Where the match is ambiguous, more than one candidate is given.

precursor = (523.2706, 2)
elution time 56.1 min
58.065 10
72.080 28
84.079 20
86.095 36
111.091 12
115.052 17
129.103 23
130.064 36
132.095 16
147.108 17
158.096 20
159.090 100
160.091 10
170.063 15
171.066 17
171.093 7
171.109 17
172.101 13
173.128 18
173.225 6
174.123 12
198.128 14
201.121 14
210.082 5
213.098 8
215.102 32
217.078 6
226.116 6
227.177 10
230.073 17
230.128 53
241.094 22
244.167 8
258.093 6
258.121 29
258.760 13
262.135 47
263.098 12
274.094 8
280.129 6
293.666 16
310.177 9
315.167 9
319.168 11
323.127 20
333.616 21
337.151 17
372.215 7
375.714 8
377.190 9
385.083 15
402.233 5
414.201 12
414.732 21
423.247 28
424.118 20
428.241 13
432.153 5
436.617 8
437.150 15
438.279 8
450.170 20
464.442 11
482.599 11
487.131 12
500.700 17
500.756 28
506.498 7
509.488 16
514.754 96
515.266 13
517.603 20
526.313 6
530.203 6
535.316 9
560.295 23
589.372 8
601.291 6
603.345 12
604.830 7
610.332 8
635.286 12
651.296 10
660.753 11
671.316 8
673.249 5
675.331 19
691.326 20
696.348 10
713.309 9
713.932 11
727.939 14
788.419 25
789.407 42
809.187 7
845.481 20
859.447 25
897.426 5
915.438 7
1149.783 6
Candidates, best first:
  WAIDNLADK, probability 98%
Molecular formula: C47H72N12O15 | Calculated mass: 1044.5240 Da | Explained intensity: 31% | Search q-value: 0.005 | Precursor neutral mass: 1044.527 Da | Residues the ladder does not order: N5-A7, D8-K9
Interpreted peaks:
86.095 imm L/I
129.103 y1-H2O
159.090 imm W
230.128 a2
258.121 b2
262.135 y2
315.167 y3-H2O
428.241 y4-H2O
514.754 precursor-NH3 2+
560.295 y5
675.331 y6
696.348 b6-NH3
788.419 y7
859.447 y8

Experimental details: Taxonomy: Morus alba. Morus alba cell suspension cultures were elicited with methyl-beta-cyclodextrin plus methyl jasmonate to study stilbene biosynthesis. Elicited and control cultures were sampled over a time course, and label-free proteomics was run at 24, 48 and 72 hours alongside RNA-seq used to reannotate the genome. Sample details: material: suspension culture cells; extract: total protein, phenol extraction, tryptic digest. Enzyme: trypsin. Fragmentation was carried out by CID, with 6550 iFunnel Q-TOF LC/MS as the instrument.